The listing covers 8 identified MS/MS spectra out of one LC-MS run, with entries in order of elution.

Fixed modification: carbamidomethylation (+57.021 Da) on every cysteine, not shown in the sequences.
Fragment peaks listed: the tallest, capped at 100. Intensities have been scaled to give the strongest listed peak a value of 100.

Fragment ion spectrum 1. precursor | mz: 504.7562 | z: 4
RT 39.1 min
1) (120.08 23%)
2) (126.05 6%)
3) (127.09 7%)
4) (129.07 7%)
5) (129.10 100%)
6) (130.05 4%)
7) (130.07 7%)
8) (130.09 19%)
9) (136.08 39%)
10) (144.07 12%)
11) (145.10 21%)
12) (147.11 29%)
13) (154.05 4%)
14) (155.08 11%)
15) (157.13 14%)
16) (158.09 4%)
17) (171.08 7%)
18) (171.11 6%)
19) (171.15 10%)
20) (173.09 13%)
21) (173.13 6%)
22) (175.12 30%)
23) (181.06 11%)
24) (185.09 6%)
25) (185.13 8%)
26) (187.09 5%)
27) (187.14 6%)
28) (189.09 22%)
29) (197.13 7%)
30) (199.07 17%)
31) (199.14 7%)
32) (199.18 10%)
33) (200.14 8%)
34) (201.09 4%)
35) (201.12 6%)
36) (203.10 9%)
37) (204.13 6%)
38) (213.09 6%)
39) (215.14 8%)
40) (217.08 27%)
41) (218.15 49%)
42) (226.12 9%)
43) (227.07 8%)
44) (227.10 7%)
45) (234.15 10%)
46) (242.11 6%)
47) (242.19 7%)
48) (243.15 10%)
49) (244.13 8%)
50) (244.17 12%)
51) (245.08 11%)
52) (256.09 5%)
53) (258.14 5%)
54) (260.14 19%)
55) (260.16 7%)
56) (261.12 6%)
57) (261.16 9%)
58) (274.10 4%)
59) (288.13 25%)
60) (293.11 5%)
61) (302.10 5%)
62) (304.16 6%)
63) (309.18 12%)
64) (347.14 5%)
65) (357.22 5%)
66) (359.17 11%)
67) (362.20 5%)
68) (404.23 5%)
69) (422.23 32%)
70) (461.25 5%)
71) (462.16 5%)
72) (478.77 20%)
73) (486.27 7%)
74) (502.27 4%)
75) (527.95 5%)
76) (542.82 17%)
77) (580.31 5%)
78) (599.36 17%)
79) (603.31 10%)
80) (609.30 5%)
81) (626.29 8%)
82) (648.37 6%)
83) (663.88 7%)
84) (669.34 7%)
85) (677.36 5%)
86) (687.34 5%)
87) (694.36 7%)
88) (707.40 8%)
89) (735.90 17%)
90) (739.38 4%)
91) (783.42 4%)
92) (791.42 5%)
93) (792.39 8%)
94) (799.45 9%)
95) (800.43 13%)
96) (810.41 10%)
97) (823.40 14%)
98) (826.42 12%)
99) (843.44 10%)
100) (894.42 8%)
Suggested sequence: ATEDEGSELKIPEATNRR (99%)
Error: +1.8 ppm; Neutral mass: 2014.996 Da
Ion assignments:
* 422.23 = y7²⁺
* 175.12 = y1
* 145.10 = a2
* 478.77 = y8²⁺
* 735.90 = y13²⁺
* 542.82 = y9²⁺
* 599.36 = y10²⁺
* 173.09 = b2
* 800.43 = y14²⁺
* 826.42 = y7-NH3
* 309.18 = y5²⁺
* 155.08 = b2-H2O
* 843.44 = y7
* 707.40 = y12²⁺
* 663.88 = y11²⁺
* 256.09 = int(EGS-H2O)
* 791.42 = y14-H2O²⁺
* 302.10 = int(DEG)
* 274.10 = int(EGS)
* 158.09 = y1-NH3

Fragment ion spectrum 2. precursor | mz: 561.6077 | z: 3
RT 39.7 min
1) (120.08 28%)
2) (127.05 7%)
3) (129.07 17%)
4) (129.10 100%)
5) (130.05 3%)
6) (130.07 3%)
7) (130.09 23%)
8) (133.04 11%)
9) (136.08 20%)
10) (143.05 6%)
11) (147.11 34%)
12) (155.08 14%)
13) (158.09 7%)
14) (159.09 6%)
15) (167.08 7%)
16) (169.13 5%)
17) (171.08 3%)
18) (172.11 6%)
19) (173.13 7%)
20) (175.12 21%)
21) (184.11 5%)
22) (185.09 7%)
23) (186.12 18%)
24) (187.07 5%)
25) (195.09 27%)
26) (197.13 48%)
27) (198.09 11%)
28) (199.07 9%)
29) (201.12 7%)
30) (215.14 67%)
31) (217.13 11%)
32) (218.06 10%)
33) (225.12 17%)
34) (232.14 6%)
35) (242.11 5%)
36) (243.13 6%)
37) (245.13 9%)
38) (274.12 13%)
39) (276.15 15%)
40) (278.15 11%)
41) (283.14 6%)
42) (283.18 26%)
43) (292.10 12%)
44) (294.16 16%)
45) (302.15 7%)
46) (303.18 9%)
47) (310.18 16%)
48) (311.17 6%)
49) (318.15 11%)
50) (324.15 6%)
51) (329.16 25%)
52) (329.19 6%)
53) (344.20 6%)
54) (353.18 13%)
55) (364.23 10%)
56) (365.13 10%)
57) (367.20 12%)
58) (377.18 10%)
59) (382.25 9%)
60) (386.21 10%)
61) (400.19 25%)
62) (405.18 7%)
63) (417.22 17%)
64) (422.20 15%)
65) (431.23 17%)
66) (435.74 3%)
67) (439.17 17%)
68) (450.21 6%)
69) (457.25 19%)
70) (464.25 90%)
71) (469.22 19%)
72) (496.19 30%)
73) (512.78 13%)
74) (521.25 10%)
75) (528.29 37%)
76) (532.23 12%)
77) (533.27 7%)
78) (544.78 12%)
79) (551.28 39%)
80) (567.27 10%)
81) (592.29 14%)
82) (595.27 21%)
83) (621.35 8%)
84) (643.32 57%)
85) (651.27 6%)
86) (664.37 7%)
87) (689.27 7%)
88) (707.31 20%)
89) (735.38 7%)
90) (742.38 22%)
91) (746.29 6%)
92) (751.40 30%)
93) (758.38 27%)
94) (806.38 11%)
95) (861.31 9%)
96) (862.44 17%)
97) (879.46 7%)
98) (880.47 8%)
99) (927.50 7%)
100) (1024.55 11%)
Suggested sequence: DWHGVPGKVDAAM[Oxidation]AGR (90%)
Error: +1.1 ppm; Neutral mass: 1681.801 Da
Ion assignments:
* 643.32 = y7-CH4SO
* 528.29 = y6-CH4SO
* 496.19 = b4
* 742.38 = y8-CH4SO
* 595.27 = b5
* 175.12 = y1
* 707.31 = y7
* 457.25 = y5-CH4SO
* 439.17 = b3
* 592.29 = y6
* 512.78 = y11-CH4SO²⁺
* 274.12 = a2
* 544.78 = y11²⁺
* 1024.55 = y11-CH4SO
* 806.38 = y8
* 567.27 = a5
* 521.25 = y5
* 386.21 = y4-CH4SO
* 303.18 = y3
* 927.50 = y10-CH4SO
* 158.09 = y1-NH3
* 450.21 = y4
* 159.09 = imm. W
* 232.14 = y2

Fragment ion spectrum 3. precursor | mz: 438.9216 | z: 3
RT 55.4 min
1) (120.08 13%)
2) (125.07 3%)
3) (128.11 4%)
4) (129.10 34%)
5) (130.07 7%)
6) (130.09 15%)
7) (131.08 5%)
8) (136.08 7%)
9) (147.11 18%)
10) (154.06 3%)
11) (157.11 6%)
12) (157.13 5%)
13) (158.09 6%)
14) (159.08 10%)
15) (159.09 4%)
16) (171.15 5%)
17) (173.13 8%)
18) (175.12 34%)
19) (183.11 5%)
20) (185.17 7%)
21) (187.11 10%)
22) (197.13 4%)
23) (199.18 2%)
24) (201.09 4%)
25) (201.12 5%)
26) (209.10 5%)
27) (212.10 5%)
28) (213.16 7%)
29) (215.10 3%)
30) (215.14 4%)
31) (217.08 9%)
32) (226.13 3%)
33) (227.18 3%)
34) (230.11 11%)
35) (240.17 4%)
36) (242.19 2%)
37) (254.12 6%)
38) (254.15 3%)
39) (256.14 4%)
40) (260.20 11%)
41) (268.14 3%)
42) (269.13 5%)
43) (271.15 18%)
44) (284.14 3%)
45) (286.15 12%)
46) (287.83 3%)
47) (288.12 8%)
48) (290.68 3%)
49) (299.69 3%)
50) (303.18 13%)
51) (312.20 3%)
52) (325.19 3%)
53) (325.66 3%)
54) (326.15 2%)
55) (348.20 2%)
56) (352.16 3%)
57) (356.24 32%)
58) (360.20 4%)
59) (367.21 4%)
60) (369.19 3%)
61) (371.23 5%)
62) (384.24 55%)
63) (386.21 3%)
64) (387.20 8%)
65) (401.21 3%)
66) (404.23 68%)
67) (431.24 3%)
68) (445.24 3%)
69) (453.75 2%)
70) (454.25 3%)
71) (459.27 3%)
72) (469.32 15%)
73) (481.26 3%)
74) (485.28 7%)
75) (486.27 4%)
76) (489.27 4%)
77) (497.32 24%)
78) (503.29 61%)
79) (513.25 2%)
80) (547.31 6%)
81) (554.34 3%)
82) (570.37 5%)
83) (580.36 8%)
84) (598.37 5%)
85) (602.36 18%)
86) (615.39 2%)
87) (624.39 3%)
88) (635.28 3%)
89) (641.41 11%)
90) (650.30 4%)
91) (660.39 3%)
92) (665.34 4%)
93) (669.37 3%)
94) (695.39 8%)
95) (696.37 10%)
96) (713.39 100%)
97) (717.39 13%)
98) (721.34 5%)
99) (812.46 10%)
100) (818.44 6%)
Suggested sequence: RNLLTDVVTQR (99%)
Error: +1.1 ppm; Neutral mass: 1313.743 Da
Ion assignments:
* 713.39 = b6
* 404.23 = y3
* 503.29 = y4
* 384.24 = b3
* 175.12 = y1
* 356.24 = a3
* 497.32 = b4
* 602.36 = y5
* 271.15 = b2
* 469.32 = a4
* 303.18 = y2
* 717.39 = y6
* 286.15 = y2-NH3
* 230.11 = int(TQ)
* 696.37 = b6-NH3
* 812.46 = b7
* 187.11 = int(DV-CO)
* 217.08 = int(TD)
* 695.39 = b6-H2O
* 580.36 = b5-H2O
* 387.20 = y3-NH3
* 173.13 = int(VT-CO)
* 485.28 = y4-H2O
* 818.44 = y7
* 158.09 = y1-NH3
* 254.12 = b2-NH3
* 157.11 = y1-H2O
* 598.37 = b5
* 201.12 = int(VT)
* 212.10 = int(TQ-H2O)
* 570.37 = a5
* 183.11 = int(VT-H2O)
* 486.27 = y4-NH3
* 197.13 = int(LT-H2O)
* 367.21 = b3-NH3
* 215.14 = int(LT)
* 215.10 = int(DV)
* 227.18 = int(LL)
* 299.69 = b5²⁺
* 401.21 = y7-NH3²⁺
* 386.21 = y3-H2O
* 290.68 = b5-H2O²⁺
* 348.20 = b6-H2O²⁺
* 199.18 = int(LL-CO)

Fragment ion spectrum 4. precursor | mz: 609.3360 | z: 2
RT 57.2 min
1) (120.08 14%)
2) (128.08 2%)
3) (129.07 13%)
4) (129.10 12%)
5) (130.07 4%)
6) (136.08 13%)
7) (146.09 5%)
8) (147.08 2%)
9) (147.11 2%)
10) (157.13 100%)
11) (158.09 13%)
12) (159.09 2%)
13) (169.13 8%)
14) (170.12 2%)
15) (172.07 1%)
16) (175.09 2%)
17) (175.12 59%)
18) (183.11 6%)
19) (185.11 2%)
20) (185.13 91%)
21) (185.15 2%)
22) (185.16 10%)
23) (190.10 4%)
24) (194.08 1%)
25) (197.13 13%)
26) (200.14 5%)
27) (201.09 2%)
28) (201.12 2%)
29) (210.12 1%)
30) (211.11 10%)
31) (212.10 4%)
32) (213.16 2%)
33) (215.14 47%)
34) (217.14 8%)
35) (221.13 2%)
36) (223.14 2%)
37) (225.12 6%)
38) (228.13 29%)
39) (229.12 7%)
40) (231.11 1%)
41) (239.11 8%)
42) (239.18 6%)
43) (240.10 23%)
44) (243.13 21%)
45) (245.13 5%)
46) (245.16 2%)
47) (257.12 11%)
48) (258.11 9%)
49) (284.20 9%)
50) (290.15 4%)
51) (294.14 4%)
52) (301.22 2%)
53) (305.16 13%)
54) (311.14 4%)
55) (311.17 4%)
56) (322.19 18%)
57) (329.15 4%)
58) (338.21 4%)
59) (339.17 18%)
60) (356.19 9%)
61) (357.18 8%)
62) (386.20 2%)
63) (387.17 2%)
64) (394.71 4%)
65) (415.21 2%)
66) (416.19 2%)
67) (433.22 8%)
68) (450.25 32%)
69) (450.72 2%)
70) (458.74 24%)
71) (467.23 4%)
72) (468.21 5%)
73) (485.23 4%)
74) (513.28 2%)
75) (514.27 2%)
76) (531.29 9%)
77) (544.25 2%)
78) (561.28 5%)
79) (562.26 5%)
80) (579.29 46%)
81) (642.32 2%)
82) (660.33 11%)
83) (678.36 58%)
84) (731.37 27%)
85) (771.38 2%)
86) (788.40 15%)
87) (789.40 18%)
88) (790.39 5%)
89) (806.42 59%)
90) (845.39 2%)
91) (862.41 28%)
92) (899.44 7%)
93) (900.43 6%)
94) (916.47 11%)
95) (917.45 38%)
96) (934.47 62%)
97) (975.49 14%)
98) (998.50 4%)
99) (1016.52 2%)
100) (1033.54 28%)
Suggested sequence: ALVQQVEQFR (99%)
Error: +0.8 ppm; Neutral mass: 1216.657 Da
Ion assignments:
* 157.13 = a2
* 185.13 = b2
* 934.47 = y7
* 175.12 = y1
* 806.42 = y6
* 678.36 = y5
* 579.29 = y4
* 917.45 = y7-NH3
* 450.25 = y3
* 228.13 = int(VQ)
* 1033.54 = y8
* 458.74 = y7-H2O²⁺
* 240.10 = int(EQ-H2O)
* 339.17 = int(QVE-H2O)
* 322.19 = y2
* 788.40 = y6-H2O
* 120.08 = imm. F
* 305.16 = y2-NH3
* 158.09 = y1-NH3
* 916.47 = y7-H2O
* 257.12 = int(QQ)
* 185.16 = int(LV-CO)
* 356.19 = int(VQQ)
* 258.11 = int(EQ)
* 284.20 = b3
* 433.22 = y3-NH3
* 357.18 = int(QVE)
* 229.12 = int(VE)
* 200.14 = int(VQ-CO)
* 562.26 = y4-NH3
* 561.28 = y4-H2O
* 394.71 = y6-H2O²⁺
* 485.23 = int(QQVE)
* 213.16 = int(LV)
* 201.12 = int(VE-CO)
* 1016.52 = y8-NH3

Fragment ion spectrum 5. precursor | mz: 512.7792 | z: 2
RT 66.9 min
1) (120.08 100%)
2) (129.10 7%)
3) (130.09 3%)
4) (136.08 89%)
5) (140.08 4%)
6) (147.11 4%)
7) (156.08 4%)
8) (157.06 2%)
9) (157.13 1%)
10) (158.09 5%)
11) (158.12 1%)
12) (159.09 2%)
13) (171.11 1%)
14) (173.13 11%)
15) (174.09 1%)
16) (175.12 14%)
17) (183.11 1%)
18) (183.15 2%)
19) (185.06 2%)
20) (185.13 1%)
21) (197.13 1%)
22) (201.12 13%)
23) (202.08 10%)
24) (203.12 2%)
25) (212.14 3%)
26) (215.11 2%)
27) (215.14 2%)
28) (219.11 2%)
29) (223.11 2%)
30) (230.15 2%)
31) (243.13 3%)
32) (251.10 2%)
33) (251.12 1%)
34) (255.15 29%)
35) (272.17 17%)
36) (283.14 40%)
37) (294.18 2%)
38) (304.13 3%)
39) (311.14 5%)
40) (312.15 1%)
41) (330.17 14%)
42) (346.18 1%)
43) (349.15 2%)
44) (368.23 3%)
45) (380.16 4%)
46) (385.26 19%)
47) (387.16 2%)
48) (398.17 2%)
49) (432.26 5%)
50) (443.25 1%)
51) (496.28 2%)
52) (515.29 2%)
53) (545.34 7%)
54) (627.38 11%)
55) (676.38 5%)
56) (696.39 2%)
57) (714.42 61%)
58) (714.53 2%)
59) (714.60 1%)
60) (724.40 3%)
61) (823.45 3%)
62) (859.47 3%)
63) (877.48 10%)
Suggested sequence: FYSLEIPR (99%)
Error: +4.8 ppm; Neutral mass: 1023.544 Da
Ion assignments:
* 120.08 = imm. F
* 136.08 = imm. Y
* 714.42 = y6
* 283.14 = a2
* 255.15 = y2-NH3
* 385.26 = y3
* 272.17 = y2
* 330.17 = int(SLE)
* 175.12 = y1
* 201.12 = int(SL)
* 627.38 = y5
* 173.13 = int(SL-CO)
* 877.48 = y7
* 311.14 = b2
* 158.09 = y1-NH3
* 380.16 = b3-H2O
* 368.23 = y3-NH3
* 243.13 = int(LE)
* 859.47 = y7-H2O
* 215.14 = int(LE-CO)
* 398.17 = b3
* 223.11 = int(YS-CO)
* 251.10 = int(YS)
* 312.15 = int(SLE-H2O)
* 183.11 = int(SL-H2O)

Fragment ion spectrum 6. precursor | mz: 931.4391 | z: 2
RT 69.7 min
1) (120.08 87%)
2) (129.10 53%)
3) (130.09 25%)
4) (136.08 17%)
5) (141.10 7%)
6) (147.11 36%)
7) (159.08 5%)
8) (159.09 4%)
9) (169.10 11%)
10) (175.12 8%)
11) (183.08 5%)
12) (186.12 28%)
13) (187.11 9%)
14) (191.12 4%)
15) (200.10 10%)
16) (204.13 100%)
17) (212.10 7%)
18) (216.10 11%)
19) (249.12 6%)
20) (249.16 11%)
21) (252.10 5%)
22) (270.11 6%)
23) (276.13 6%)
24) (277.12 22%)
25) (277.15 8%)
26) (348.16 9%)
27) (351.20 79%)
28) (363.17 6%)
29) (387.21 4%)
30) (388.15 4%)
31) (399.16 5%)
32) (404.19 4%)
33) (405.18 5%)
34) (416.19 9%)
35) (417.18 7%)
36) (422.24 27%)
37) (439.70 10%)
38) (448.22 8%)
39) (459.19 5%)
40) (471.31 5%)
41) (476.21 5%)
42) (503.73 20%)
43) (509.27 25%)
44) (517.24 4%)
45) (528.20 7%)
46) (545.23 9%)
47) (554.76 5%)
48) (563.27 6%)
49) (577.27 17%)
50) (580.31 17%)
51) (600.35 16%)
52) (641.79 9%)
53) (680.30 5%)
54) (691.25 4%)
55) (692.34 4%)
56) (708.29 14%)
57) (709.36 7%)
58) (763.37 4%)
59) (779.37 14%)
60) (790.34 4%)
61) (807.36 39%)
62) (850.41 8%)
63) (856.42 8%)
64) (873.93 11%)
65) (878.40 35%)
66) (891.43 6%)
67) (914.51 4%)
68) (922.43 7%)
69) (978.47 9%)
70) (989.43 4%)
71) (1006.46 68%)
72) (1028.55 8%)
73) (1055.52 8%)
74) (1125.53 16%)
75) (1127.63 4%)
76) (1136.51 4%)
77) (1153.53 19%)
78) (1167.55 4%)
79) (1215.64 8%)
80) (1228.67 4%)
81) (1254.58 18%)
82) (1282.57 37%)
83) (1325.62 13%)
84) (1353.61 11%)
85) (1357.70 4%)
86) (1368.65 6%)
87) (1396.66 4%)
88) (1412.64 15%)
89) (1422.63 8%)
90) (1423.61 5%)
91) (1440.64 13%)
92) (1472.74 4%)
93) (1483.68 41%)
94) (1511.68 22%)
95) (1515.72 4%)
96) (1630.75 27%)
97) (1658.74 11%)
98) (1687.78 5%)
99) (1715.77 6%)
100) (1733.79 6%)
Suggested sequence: DSGREYVAQFEASAFGK (99%)
Error: -0.3 ppm; Neutral mass: 1860.864 Da
Ion assignments:
* 204.13 = y2
* 120.08 = imm. F
* 351.20 = y3
* 1006.46 = b9
* 129.10 = y1-H2O
* 1483.68 = a14
* 807.36 = b7
* 1282.57 = b11
* 147.11 = y1
* 878.40 = b8
* 186.12 = y2-H2O
* 1630.75 = a15
* 422.24 = y4
* 130.09 = y1-NH3
* 509.27 = y5
* 1511.68 = b14
* 277.12 = int(FE)
* 503.73 = b9²⁺
* 1153.53 = b10
* 1254.58 = a11
* 580.31 = y6
* 136.08 = imm. Y
* 577.27 = b10²⁺
* 1125.53 = a10
* 1412.64 = a13
* 779.37 = a7
* 708.29 = b6
* 1440.64 = b13
* 1325.62 = a12
* 873.93 = y16²⁺
* 1353.61 = b12
* 1658.74 = b15
* 200.10 = int(AQ)
* 439.70 = b8²⁺
* 978.47 = a9
* 545.23 = b5
* 348.16 = int(FEA)
* 416.19 = b4
* 187.11 = y2-NH3
* 641.79 = b11²⁺
* 850.41 = a8
* 1422.63 = b13-H2O
* 856.42 = y8
* 1055.52 = y10
* 528.20 = b5-NH3
* 922.43 = precursor-H2O²⁺
* 709.36 = y7
* 363.17 = int(SAFG)
* 1715.77 = b16
* 276.13 = int(QF)
* 249.12 = int(FE-CO)
* 476.21 = int(AQFE)
* 399.16 = b4-NH3
* 405.18 = int(QFE)
* 680.30 = a6
* 1687.78 = a16
* 159.08 = int(AS)
* 1423.61 = b13-NH3
* 517.24 = a5
* 790.34 = b7-NH3
* 1136.51 = b10-NH3
* 989.43 = b9-NH3

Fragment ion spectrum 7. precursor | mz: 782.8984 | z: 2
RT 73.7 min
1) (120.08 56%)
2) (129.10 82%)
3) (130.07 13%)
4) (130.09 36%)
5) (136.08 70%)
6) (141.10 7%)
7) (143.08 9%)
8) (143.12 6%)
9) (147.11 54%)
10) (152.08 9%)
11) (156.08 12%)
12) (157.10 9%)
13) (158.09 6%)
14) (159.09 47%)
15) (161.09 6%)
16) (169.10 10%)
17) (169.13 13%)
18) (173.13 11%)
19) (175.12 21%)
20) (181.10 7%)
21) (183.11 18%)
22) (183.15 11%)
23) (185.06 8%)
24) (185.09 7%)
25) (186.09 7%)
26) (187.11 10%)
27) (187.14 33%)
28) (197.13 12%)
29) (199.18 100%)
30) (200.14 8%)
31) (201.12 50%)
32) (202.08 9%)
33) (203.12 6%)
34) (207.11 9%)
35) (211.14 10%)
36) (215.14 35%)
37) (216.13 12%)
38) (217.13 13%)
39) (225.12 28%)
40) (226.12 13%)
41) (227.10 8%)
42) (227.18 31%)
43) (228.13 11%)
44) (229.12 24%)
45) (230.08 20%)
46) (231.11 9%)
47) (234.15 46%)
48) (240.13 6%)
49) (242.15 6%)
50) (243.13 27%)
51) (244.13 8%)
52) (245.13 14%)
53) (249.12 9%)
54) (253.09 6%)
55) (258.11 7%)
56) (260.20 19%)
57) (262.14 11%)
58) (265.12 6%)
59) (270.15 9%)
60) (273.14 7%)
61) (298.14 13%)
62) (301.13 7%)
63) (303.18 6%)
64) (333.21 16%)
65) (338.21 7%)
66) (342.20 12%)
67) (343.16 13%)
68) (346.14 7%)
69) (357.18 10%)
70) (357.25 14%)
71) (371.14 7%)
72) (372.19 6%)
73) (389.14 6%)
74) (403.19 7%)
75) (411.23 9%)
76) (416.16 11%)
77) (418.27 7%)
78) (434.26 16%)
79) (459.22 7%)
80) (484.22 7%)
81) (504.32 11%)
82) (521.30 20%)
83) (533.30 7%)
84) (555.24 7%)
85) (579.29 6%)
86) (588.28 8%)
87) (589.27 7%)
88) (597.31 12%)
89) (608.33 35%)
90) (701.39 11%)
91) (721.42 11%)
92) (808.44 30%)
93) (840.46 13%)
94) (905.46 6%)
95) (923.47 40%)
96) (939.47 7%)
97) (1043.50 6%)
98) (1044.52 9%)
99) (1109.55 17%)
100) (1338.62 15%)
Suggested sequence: LLDNWDSLSSTVSK (99%)
Error: +2.7 ppm; Neutral mass: 1563.782 Da
Ion assignments:
* 199.18 = a2
* 129.10 = y1-H2O
* 147.11 = y1
* 159.09 = imm. W
* 234.15 = y2
* 923.47 = y9
* 130.09 = y1-NH3
* 608.33 = y6
* 227.18 = b2
* 808.44 = y8
* 521.30 = y5
* 1109.55 = y10
* 434.26 = y4
* 333.21 = y3
* 1338.62 = y12
* 343.16 = int(LDN)
* 342.20 = b3
* 216.13 = y2-H2O
* 721.42 = y7
* 416.16 = int(DNW)
* 371.14 = int(WDS-H2O)
* 389.14 = int(WDS)
* 905.46 = y9-H2O

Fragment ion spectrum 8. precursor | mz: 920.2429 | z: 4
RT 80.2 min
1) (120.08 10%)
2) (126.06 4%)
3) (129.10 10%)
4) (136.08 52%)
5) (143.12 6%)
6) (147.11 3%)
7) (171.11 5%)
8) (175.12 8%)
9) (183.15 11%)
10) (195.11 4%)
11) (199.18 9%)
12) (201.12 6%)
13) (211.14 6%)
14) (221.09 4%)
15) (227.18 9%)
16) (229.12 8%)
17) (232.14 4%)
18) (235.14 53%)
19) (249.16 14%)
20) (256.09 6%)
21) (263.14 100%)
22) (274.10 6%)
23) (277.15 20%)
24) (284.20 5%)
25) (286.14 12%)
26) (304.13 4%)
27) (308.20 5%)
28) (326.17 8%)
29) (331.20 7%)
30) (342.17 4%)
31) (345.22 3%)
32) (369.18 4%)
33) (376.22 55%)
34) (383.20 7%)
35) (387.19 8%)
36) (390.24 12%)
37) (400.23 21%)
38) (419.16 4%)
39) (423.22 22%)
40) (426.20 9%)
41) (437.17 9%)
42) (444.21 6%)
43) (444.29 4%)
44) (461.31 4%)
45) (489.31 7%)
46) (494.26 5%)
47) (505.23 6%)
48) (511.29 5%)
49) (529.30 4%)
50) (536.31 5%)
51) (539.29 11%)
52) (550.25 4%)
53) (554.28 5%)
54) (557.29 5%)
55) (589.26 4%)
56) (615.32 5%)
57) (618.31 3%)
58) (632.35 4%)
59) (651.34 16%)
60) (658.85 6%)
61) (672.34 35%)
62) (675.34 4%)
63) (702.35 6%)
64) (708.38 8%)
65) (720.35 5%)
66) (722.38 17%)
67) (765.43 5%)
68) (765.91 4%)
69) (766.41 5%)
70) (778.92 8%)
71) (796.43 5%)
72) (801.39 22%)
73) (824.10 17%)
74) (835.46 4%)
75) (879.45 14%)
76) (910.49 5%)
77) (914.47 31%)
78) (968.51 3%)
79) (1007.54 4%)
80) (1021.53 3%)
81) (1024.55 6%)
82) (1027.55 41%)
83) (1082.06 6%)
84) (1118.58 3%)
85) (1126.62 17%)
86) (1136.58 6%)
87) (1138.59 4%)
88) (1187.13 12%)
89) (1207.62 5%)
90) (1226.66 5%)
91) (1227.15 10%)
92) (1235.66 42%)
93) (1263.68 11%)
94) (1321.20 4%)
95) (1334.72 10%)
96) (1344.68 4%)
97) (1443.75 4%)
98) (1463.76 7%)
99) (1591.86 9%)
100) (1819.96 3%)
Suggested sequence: VYLLYGTDLGLPPIDLDLDKEAHVILEGSQPAGR (99%)
Error: +2.0 ppm; Neutral mass: 3676.942 Da
Ion assignments:
* 263.14 = b2
* 376.22 = b3
* 235.14 = a2
* 136.08 = imm. Y
* 1235.66 = y23²⁺
* 1027.55 = y10
* 672.34 = y7
* 914.47 = y9
* 423.22 = int(PPID)
* 801.39 = y8
* 400.23 = y4
* 277.15 = int(YL)
* 824.10 = y23³⁺
* 1126.62 = y11
* 651.34 = int(PPIDLD)
* 249.16 = int(YL-CO)
* 286.14 = int(DLG)
* 390.24 = int(YLL)
* 1187.13 = y22²⁺
* 183.15 = int(LP-CO)
* 1263.68 = y12
* 1334.72 = y13
* 1227.15 = y23-NH3²⁺
* 199.18 = int(LL-CO)
* 227.18 = int(LL)
* 437.17 = int(YGTD)
* 1591.86 = y15
* 229.12 = int(DL)
* 326.17 = int(PID)
* 175.12 = y1
* 387.19 = int(GTDL)
* 489.31 = b4
* 1463.76 = y14
* 383.20 = y4-NH3
* 256.09 = int(GTD-H2O)
* 444.21 = int(DKEA)
* 143.12 = int(LG-CO)
* 274.10 = int(GTD)
* 201.12 = int(DL-CO)
* 1024.55 = y19²⁺
* 1082.06 = y20²⁺
* 211.14 = int(LP)
* 554.28 = int(PIDLD)
* 171.11 = int(LG)
* 615.32 = y6
* 1226.66 = y23-H2O²⁺
* 536.31 = int(PPIDL)
* 796.43 = y15²⁺
* 910.49 = y17²⁺
* 284.20 = int(LGL)
* 461.31 = a4
* 221.09 = int(YG)
* 232.14 = y2
* 195.11 = int(PP)
* 1138.59 = y21²⁺
* 632.35 = y12²⁺
* 1819.96 = y17

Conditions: The protease here was trypsin. Note that the data were acquired on Q Exactive with HCD fragmentation.